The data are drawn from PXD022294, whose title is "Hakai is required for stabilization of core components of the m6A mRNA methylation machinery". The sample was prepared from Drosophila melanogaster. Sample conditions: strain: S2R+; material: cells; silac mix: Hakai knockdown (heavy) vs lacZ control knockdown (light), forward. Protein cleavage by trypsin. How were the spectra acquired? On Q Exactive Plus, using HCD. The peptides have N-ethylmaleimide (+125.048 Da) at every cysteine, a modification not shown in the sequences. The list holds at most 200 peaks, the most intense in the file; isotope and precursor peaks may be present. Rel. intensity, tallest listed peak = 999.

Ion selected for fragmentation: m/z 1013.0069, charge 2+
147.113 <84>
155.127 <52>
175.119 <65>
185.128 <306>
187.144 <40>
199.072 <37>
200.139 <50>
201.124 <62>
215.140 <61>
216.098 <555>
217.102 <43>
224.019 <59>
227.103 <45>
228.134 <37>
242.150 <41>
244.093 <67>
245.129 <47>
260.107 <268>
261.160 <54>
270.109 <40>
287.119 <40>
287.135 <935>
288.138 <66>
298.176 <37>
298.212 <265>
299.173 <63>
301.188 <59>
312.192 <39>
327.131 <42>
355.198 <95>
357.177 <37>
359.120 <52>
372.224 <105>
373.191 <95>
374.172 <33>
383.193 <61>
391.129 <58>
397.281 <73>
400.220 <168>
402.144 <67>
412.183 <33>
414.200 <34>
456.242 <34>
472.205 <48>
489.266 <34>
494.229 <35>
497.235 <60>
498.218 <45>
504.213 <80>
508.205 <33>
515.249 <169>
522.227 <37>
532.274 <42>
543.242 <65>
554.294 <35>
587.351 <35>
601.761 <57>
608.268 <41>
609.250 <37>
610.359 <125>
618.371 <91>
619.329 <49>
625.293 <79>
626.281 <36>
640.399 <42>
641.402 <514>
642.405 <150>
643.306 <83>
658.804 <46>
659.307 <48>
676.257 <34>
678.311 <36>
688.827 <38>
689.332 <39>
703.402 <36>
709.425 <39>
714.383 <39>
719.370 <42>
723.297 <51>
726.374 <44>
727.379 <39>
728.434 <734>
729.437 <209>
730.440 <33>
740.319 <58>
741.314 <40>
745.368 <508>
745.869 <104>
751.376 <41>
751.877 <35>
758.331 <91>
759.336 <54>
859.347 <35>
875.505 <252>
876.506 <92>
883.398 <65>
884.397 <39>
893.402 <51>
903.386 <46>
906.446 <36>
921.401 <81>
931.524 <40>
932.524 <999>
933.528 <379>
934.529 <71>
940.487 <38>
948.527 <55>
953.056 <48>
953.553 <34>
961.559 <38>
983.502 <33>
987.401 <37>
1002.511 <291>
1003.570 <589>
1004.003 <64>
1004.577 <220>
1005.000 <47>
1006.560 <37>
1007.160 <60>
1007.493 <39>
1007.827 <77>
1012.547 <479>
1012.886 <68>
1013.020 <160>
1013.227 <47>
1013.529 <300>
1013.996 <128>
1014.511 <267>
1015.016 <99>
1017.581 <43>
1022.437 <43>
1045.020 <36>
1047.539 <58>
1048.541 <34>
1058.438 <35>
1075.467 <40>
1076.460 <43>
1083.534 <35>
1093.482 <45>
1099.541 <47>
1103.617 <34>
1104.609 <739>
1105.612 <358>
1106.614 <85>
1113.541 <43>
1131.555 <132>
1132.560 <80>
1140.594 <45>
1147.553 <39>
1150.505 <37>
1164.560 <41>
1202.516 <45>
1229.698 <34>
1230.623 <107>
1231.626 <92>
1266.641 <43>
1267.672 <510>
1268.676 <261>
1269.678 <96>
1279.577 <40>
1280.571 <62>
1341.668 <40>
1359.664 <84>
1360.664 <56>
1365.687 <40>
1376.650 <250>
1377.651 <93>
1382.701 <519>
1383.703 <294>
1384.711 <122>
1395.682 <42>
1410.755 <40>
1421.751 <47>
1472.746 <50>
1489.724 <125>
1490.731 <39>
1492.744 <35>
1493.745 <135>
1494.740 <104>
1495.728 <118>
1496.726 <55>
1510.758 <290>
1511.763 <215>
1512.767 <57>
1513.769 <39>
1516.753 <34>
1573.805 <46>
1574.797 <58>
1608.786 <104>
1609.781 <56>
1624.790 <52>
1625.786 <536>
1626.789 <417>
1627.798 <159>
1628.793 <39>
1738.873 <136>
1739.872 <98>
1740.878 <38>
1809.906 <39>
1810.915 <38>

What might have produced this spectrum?
  TNALDQDYTAGFSPFVLR[Label:13C(6)15N(4)] (very high)

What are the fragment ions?
932.524 is y(8) | 287.135 is b(3) | 1104.609 is y(10) | 728.434 is y(6) | 1003.570 is y(9) | 216.098 is b(2) | 1625.786 is y(14) | 1382.701 is y(12) | 641.402 is y(5) | 1267.672 is y(11) | 1626.789 is y(14) 13C | 933.528 is y(8) 13C | 1105.612 is y(10) 13C | 185.128 is y(1) | 1383.703 is y(12) 13C | 1510.758 is y(13) | 298.212 is y(2) | 1268.676 is y(11) 13C | 875.505 is y(7) | 1004.577 is y(9) 13C | 1511.763 is y(13) 13C | 729.437 is y(6) 13C | 515.249 is b(5) | 400.220 is b(4) | 1627.798 is y(14) 13C2 | 642.405 is y(5) 13C | 1738.873 is y(15) | 1493.745 is y(13)-17 | 1384.711 is y(12) 13C2 | 372.224 is a(4) | 1494.740 is y(13)-17 13C | 1739.872 is y(15) 13C | 1269.678 is y(11) 13C2 | 876.506 is y(7) 13C | 758.331 is b(7) | 1106.614 is y(10) 13C2 | 643.306 is b(6) | 921.401 is b(8) | 625.293 is b(6)-18 | 397.281 is y(3) | 934.529 is y(8) 13C2 | 244.093 is internal DQ | 288.138 is b(3) 13C | 1004.003 is prec-18^2 | 299.173 is internal NAL | 383.193 is b(4)-17 | 497.235 is b(5)-18 | 740.319 is b(7)-18 | 1512.767 is y(13) 13C2 | 759.336 is b(7) 13C | 359.120 is internal DQD | 893.402 is a(8) | 472.205 is internal LDQD | 245.129 is internal PF | 903.386 is b(8)-18 | 1093.482 is b(10) | 498.218 is b(5)-17 | 1022.437 is b(9) | 217.102 is b(2) 13C | 1076.460 is b(10)-17 | 1075.467 is b(10)-18 | 270.109 is b(3)-17 | 1809.906 is y(16) | 1628.793 is y(14) 13C3 | 1513.769 is y(13) 13C3 | 1740.878 is y(15) 13C2 | 1810.915 is y(16) 13C | 199.072 is b(2)-17 | 1150.505 is b(11) | 357.177 is internal LDQ | 626.281 is b(6)-17 | 1492.744 is y(13)-18 | 414.200 is internal NALD | 508.205 is internal QDYT | 730.440 is y(6) 13C2

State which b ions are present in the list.
b2, b3, b4, b5, b6, b7, b8, b9, b10 and b11.

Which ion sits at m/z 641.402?
The signal at m/z 641.402 is annotated y(5): the last 5 residues (PFVLR), charge 1+.